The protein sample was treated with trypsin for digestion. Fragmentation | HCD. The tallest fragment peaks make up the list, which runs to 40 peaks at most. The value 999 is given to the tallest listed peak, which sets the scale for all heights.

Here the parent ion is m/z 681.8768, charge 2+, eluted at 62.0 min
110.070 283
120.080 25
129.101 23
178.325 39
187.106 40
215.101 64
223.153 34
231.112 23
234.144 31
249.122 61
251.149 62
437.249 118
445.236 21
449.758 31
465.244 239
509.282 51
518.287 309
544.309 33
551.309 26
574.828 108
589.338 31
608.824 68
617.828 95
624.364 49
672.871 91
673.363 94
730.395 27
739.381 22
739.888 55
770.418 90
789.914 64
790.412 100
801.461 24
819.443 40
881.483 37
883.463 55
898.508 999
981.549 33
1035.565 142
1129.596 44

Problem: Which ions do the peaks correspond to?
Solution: 898.508 is y8 | 518.287 is y9++ | 110.070 is imm(H) | 465.244 is b4 | 1035.565 is y9 | 437.249 is a4 | 574.828 is y10++ | 673.363 is precursor-NH3++ | 672.871 is precursor-H2O++ | 608.824 is b11++ | 215.101 is b2 | 251.149 is internal LH | 509.282 is y9-H2O++ | 624.364 is y11++ | 819.443 is b7 | 187.106 is a2 | 881.483 is y8-NH3 | 223.153 is internal LH-CO | 544.309 is y5 | 449.758 is y8++ | 234.144 is y2 | 801.461 is y7 | 129.101 is y1-H2O

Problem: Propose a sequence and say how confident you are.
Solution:
- DVLHPTRPNVSK (99%)

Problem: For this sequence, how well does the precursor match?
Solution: The calculated m/z is 681.8781, so the error is -1.8 ppm.

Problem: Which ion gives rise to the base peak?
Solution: What appears at m/z 898.508 is y8, namely the last 8 residues (PTRPNVSK), charge 1+.

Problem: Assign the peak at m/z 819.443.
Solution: m/z 819.443: b7, the first 7 residues (DVLHPTR), charge 1+.

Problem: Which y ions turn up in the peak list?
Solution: y2, y5, y7, y8, y9, y10 and y11.